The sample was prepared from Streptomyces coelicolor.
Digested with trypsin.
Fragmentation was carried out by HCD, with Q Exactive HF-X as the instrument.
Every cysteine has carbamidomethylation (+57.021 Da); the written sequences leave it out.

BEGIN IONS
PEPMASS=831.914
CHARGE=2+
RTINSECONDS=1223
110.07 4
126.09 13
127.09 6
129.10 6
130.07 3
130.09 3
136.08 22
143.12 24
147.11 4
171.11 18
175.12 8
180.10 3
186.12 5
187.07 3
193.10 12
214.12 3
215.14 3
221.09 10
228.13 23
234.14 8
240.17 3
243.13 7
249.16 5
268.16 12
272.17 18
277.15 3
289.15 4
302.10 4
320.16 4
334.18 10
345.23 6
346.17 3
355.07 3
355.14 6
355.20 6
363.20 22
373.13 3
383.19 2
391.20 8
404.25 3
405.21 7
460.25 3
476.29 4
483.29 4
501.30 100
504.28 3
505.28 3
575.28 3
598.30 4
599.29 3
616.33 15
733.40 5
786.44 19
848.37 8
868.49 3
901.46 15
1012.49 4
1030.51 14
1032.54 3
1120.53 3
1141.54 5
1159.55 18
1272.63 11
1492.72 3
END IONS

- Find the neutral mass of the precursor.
  By the relation M = (m/z − 1.00728) × 2, M is 1661.813 Da.

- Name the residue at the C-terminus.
  The residue is lysine (K).

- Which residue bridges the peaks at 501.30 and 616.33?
  A difference of 115.03 is observed; it matches aspartate (D), residue mass 115.03.

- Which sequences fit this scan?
  AVGYLEEDGIDPK[+42.0106]SK (0.99)

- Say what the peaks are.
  {"147.11": "y1", "234.14": "y2", "404.25": "y3", "501.30": "y4", "616.33": "y5", "786.44": "y7", "901.46": "y8", "1030.51": "y9", "1159.55": "y10", "1272.63": "y11", "1492.72": "y13", "171.11": "b2", "228.13": "b3", "391.20": "b4", "504.28": "b5", "129.10": "y1-H2O", "130.09": "y1-NH3", "483.29": "y4-H2O", "1012.49": "y9-H2O", "1141.54": "y10-H2O", "143.12": "a2", "363.20": "a4", "476.29": "a5", "193.10": "int GY-CO", "215.14": "int LE-CO", "221.09": "int GY", "240.17": "int PK[+42.0106]-CO", "243.13": "int LE", "249.16": "int YL-CO", "268.16": "int PK[+42.0106]", "277.15": "int YL", "302.10": "int EDG", "320.16": "int VGY", "334.18": "int GYL", "355.20": "int PK[+42.0106]S", "383.19": "int DPK[+42.0106]", "126.09": "immonium K(ac)-NH3", "136.08": "immonium Y"}

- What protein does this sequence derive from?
  Glucose-6-phosphate 1-dehydrogenase (zwf, Q9XAB9), residues 318 to 332.

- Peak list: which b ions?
  b2, b3, b4 and b5.

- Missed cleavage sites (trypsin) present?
  Zero missed sites.